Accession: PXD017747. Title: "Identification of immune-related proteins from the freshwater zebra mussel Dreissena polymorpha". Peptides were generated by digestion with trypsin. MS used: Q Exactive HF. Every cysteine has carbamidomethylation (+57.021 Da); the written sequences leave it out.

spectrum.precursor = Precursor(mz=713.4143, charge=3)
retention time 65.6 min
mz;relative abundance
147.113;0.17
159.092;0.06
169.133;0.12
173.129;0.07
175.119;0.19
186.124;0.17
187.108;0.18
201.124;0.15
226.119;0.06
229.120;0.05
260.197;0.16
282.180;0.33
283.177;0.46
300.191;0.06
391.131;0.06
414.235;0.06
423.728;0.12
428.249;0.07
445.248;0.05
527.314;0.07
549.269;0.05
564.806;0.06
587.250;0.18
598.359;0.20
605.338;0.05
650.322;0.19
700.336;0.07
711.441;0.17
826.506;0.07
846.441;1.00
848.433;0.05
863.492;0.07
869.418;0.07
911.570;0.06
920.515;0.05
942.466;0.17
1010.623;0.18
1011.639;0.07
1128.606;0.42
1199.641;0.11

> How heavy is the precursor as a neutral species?
2137.221 Da, the result of (m/z minus 1.00728) times 3.

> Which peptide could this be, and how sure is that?
VSLLGLKDLAPGKPVTCEIK (prob. 0.99)

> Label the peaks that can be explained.
147.11 y1
173.13 internal SL-CO
186.12 internal GK
187.11 b2
201.12 internal SL
226.12 internal APG
229.12 internal DL
260.20 y2
282.18 b3-H2O
283.18 internal PGK
300.19 b3
391.13 internal TCE
414.24 internal GLKD
423.73 y7 2+
428.25 internal KDLA
549.27 y4
564.81 y10 2+
587.25 internal PVTCE
650.32 y5
700.34 internal PVTCEI
826.51 b8
846.44 y7
863.49 y16 2+
1010.62 b10
1128.61 y10
1199.64 y11

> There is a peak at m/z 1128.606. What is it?
Ion: y10. m/z: 1128.606. Corresponds to the last 10 residues (PGKPVTCEIK), charge 1+.

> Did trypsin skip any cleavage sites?
The count is 1, after K7.